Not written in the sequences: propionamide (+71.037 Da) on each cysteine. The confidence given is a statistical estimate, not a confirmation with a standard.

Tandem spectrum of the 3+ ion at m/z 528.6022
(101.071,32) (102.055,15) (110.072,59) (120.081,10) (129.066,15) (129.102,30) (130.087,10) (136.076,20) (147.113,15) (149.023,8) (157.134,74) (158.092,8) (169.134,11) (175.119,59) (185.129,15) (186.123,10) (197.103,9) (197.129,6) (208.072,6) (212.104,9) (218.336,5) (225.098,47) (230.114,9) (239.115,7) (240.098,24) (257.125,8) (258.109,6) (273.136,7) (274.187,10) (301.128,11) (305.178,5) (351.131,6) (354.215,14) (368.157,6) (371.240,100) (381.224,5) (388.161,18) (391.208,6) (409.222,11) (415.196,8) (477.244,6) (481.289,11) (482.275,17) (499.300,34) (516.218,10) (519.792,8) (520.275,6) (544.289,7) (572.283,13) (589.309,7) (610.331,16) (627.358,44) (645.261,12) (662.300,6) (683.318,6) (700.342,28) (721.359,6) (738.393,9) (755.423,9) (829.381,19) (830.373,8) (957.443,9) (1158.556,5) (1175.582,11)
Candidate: AISHYQEQQQPVR
P(correct): 99%
Alternatives: nothing close
Monoisotopic mass: 1582.7852 Da | Matched intensity: 81% | Bond coverage: 10 of 12 | Precursor neutral mass: 1582.785 Da
Peak annotations: 101.071 immonium Q; 102.055 immonium E; 110.072 immonium H; 136.076 immonium Y; 157.134 a2; 158.092 y1-NH3; 169.134 internal PV-CO; 175.119 y1; 185.129 b2; 186.123 y3(2+); 197.103 internal SH-CO; 197.129 internal PV; 225.098 internal SH; 230.114 internal QE-CO; 240.098 internal QE-H2O; 257.125 internal QQ; 258.109 internal QE; 273.136 internal HY-CO; 274.187 y2; 301.128 internal HY; 354.215 y3-NH3; 371.240 y3; 381.224 a4; 388.161 internal SHY; 391.208 b4-H2O; 409.222 b4; 415.196 b7(2+); 481.289 y4-H2O; 482.275 y4-NH3; 499.300 y4; 516.218 internal SHYQ; 544.289 a5; 572.283 b5; 610.331 y5-NH3; 627.358 y5; 683.318 b6-NH3; 700.342 b6; 738.393 y6-NH3; 755.423 y6; 829.381 b7; 957.443 b8; 1158.556 y9-NH3; 1175.582 y9

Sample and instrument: Digestion enzyme: trypsin. Acquired on Q Exactive.